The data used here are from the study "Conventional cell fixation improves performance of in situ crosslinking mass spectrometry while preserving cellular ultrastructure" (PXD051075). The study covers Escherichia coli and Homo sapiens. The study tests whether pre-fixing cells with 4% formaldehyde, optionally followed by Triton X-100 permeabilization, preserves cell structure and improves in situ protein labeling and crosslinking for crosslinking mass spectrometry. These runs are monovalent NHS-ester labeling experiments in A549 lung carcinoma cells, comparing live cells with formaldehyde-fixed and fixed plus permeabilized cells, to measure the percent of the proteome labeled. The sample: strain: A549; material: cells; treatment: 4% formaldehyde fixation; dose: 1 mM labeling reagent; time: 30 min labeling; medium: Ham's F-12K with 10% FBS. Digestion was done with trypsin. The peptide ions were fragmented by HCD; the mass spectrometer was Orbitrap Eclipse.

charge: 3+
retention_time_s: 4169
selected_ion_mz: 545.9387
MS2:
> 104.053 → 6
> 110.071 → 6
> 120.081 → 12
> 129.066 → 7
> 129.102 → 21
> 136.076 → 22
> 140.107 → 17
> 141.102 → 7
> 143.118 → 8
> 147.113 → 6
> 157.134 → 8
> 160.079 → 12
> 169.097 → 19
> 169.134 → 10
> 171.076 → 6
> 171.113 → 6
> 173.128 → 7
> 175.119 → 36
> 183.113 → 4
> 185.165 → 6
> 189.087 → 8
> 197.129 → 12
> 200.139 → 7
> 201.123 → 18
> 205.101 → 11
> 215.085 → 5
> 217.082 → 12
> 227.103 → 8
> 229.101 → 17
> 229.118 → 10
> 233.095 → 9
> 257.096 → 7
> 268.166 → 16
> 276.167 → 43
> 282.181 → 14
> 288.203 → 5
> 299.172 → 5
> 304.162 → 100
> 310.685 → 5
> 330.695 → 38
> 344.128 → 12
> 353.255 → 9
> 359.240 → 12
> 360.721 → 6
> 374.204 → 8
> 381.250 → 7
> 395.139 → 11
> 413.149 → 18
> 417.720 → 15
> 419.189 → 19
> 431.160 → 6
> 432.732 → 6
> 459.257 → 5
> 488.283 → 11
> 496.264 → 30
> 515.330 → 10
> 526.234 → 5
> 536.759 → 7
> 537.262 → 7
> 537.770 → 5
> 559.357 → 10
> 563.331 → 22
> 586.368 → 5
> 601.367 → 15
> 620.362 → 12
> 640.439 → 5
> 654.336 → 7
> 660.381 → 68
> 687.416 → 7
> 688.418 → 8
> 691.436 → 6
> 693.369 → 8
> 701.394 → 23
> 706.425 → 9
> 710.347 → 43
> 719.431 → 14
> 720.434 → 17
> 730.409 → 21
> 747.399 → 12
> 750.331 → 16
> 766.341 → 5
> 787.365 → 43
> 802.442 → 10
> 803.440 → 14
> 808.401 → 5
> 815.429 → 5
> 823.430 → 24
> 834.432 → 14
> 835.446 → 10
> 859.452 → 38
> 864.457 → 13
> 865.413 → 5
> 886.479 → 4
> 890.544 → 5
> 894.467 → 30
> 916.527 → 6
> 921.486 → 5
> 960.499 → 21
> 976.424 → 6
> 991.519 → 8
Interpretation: TDFKEEPEPGFK(+56.03)R
Confidence: high, 90%
Competing matches: none in contention
Modifications: propionylation on K12 | Calculated mass: 1634.7940 Da | Mass error: +0.1 ppm | Bond coverage: 6 of 12 | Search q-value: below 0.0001 | Protein match: Glutamine--tRNA ligase (QARS1, P47897) | Protein positions: 617-629 | Order not shown by the fragments: T1-D2, F3-E6, P7-E8, G10-F11
Ions assigned: y5+ (660.38); y5++ (330.70); y1+ (175.12); y4+ (563.33); b6+ (750.33); F immonium (120.08); y2+ (359.24); b2+ (217.08); a2+ (189.09); b8+ (976.42); y7+ (886.48)